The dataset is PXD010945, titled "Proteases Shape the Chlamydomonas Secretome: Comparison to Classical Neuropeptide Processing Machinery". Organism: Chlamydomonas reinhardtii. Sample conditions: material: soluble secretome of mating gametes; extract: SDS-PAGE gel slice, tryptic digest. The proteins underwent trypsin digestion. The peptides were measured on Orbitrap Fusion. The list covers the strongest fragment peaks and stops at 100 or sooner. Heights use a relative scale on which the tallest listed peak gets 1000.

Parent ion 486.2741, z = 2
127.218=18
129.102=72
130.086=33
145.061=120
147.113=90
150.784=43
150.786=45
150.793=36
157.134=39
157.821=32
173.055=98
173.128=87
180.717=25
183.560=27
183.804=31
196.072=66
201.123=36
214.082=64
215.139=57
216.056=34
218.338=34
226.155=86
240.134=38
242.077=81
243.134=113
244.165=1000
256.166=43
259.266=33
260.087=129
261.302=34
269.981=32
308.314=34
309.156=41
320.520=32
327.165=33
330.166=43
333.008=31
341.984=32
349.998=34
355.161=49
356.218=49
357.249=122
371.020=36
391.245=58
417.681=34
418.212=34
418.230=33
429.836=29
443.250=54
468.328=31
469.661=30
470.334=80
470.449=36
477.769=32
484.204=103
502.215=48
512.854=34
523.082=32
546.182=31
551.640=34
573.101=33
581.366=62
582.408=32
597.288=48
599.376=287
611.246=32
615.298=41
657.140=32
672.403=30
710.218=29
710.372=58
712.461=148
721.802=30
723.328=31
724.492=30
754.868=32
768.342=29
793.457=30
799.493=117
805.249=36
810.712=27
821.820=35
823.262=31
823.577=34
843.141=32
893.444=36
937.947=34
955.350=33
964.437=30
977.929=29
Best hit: DGSLEIIPK
Posterior probability: 0.99
Mods: none
Formula: C43H74N10O15
Monoisotopic mass: 970.5335 Da
Share of listed intensity explained: 62%
Bond coverage: 7 of 8
Source protein: valine--tRNA ligase (CHLRE_12g537100v5, A0A2K3D577)
Location: 716-724
Protein's organism: Chlamydomonas reinhardtii
Measured neutral mass: 970.534 Da
Fragment ions: 129.102: y1-H2O | 130.086: y1-NH3 | 145.061: a2 | 147.113: y1 | 173.055: b2 | 173.128: SL-CO internal | 201.123: SL internal | 215.139: LE-CO internal | 226.155: y2-H2O | 242.077: b3-H2O | 243.134: LE internal | 244.165: y2 | 260.087: b3 | 330.166: SLE internal | 355.161: b4-H2O | 356.218: LEI internal | 357.249: y3 | 391.245: y7-H2O^2 | 443.250: SLEI internal | 470.334: y4 | 484.204: b5-H2O | 502.215: b5 | 581.366: y5-H2O | 597.288: b6-H2O | 599.376: y5 | 615.298: b6 | 710.372: b7-H2O | 712.461: y6 | 799.493: y7